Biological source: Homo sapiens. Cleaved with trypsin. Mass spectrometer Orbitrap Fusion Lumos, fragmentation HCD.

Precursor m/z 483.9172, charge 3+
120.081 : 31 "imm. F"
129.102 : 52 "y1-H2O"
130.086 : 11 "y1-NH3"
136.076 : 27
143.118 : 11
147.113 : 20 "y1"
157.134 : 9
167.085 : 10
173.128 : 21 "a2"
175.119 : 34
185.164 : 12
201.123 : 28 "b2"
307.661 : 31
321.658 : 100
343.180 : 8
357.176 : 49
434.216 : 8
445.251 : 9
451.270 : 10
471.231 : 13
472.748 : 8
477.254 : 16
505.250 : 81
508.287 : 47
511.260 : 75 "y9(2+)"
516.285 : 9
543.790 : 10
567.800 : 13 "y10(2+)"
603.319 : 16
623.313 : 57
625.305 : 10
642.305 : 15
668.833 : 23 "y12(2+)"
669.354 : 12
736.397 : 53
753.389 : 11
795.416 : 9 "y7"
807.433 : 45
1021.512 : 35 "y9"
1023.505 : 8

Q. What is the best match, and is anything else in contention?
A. LSDIPEGKNMAFK
Reliability: 0.98
Looks chimeric with: RNYAHALDGLYR (3+, m/z 483.58): y1 (175.119); b3 (434.216); b4 (505.250); y4 (508.287); y5 (623.313); b5 (642.305); y6 (736.397); y7 (807.433)